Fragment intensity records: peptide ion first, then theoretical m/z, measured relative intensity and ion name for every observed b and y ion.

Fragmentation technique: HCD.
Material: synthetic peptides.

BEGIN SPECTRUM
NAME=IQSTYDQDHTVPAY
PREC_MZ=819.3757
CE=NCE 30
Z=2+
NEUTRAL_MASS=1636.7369
# m/z	Relative [%]	ion
242.150	52	b2
253.118	9	y2
329.182	12	b3
350.171	100	y3
449.239	4	y4
687.346	4	y6
1045.458	6	y9
1189.512	13	b10
1288.580	30	b11
1309.570	6	y11
1396.602	26	y12
END SPECTRUM

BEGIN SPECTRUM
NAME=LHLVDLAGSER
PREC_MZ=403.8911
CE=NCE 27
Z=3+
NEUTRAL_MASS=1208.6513
# m/z	Relative [%]	ion
175.119	6	y1
196.100	2	y3 2+
224.611	2	y4 2+
251.150	13	b2
260.130	3	y5 2+
289.668	2	b5 2+
304.162	5	y2
364.234	10	b3
391.194	11	y3
448.215	100	y4
463.303	4	b4
519.252	30	y5
578.330	41	b5
632.336	1	y6
691.414	29	b6
END SPECTRUM

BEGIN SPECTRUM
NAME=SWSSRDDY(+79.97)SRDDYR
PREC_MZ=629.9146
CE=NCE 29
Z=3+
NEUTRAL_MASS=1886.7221
# m/z	Relative [%]	ion
175.119	3	y1
274.119	4	b2
338.182	54	y2
453.209	2	y3
527.703	6	y7 2+
585.217	7	y8 2+
642.730	3	y9 2+
660.754	2	b10 2+
718.267	6	b11 2+
719.311	4	b6
775.781	100	b12 2+
807.813	7	y12 2+
834.338	6	b7
857.312	4	b13 2+
END SPECTRUM

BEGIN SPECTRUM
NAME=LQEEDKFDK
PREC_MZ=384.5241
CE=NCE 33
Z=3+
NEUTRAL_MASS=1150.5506
# m/z	Relative [%]	ion
147.113	100	y1
242.150	19	b2
262.140	74	y2
269.155	10	y4 2+
326.669	10	y5 2+
391.190	30	y6 2+
409.208	81	y3
503.230	4	b8 2+
537.303	30	y4
652.330	30	y5
781.373	25	y6
910.415	6	y7
END SPECTRUM

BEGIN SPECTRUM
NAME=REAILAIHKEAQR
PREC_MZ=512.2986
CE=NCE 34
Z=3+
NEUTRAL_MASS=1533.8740
# m/z	Relative [%]	ion
175.119	17	y1
316.180	10	y5 2+
327.700	3	b6 2+
357.188	3	b3
374.215	21	y3
384.709	90	y6 2+
441.251	7	y7 2+
452.772	14	b8 2+
470.272	17	b4
476.770	3	y8 2+
503.257	76	y4
516.819	28	b9 2+
581.341	10	b10 2+
583.356	24	b5
631.352	100	y5
654.393	72	b6
680.888	3	b12 2+
689.894	3	y12 2+
767.477	66	b7
768.411	34	y6
881.495	3	y7
904.536	7	b8
END SPECTRUM

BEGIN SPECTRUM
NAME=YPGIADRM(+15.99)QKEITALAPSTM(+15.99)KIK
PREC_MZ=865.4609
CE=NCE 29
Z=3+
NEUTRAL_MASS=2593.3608
# m/z	Relative [%]	ion
147.113	7	y1
260.197	3	y2
261.123	7	b2
268.167	7	y4 2+
318.145	10	b3
431.229	7	b4
446.252	3	y8 2+
502.266	7	b5
588.795	17	b10 2+
617.293	3	b6
653.316	28	b11 2+
709.858	41	b12 2+
760.382	24	b13 2+
795.901	38	b14 2+
820.460	100	y7
852.443	41	b15 2+
887.961	55	b16 2+
891.497	41	y8
989.545	3	y17 2+
1004.581	24	y9
1075.618	17	y10
1082.577	7	y19 2+
1176.666	21	y11
1289.750	7	y12
1418.792	3	y13
END SPECTRUM

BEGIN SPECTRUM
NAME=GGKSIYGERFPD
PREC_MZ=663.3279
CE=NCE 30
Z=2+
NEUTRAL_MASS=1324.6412
# m/z	Relative [%]	ion
134.045	5	y1
231.098	22	y2
243.145	20	b3
330.177	29	b4
378.166	5	y3
443.261	21	b5
474.749	4	b9 2+
534.267	11	y4
548.283	4	b10 2+
596.809	3	b11 2+
606.325	31	b6
720.331	53	y6
883.394	100	y7
948.490	7	b9
996.479	32	y8
1083.510	60	y9
1095.558	7	b10
END SPECTRUM

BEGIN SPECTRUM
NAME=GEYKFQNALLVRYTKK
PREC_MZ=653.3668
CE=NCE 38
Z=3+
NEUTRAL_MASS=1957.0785
# m/z	Relative [%]	ion
147.113	100	y1
187.071	77	b2
275.208	26	y2
350.135	13	b3
376.255	9	y3
377.182	4	b6 2+
397.748	1	y6 2+
434.203	11	b7 2+
454.290	6	y7 2+
469.722	4	b8 2+
478.230	7	b4
510.832	5	y8 2+
539.319	14	y4
546.350	5	y9 2+
603.372	12	y10 2+
625.298	28	b5
667.401	17	y11 2+
695.420	30	y5
710.391	3	b12 2+
740.935	43	y12 2+
753.357	17	b6
794.488	53	y6
804.983	19	y13 2+
867.400	13	b7
886.515	4	y14 2+
906.494	3	b15 2+
907.572	83	y7
938.437	10	b8
1020.656	47	y8
1091.693	29	y9
1205.736	45	y10
1333.795	11	y11
1480.863	13	y12
END SPECTRUM

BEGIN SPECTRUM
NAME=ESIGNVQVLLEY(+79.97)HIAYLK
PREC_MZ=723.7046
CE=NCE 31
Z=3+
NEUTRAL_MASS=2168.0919
# m/z	Relative [%]	ion
147.113	32	y1
217.082	41	b2
260.197	32	y2
423.260	11	y3
494.297	19	y4
558.760	13	y8 2+
607.381	12	y5
615.302	56	y9 2+
671.844	68	y10 2+
721.378	64	y11 2+
744.440	13	y6
785.407	34	y12 2+
834.942	18	y13 2+
920.474	55	y15 2+
987.470	34	y7
1116.513	46	y8
1229.597	100	y9
1342.681	67	y10
1441.749	34	y11
END SPECTRUM

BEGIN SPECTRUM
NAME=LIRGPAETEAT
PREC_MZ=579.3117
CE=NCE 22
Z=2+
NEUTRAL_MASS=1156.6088
# m/z	Relative [%]	ion
120.066	10	y1
191.103	22	y2
227.175	3	b2
320.145	4	y3
383.277	4	b3
419.743	6	b8 2+
421.193	6	y4
484.264	61	b9 2+
519.783	100	b10 2+
550.235	1	y5
608.388	5	b6
737.430	14	b7
775.347	2	y8
838.478	9	b8
931.448	4	y9
967.521	29	b9
1038.558	10	b10
END SPECTRUM

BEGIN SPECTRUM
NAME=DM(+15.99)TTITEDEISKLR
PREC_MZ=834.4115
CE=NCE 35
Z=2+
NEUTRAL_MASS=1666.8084
# m/z	Relative [%]	ion
175.119	19	y1
263.070	42	b2
288.203	6	y2
364.117	8	b3
416.298	4	y3
465.165	2	b4
503.330	12	y4
545.791	2	y9 2+
616.414	12	y5
703.380	1	y12 2+
745.457	30	y6
860.484	24	y7
989.526	26	y8
1090.574	100	y9
1203.658	37	y10
1304.706	22	y11
1405.753	15	y12
END SPECTRUM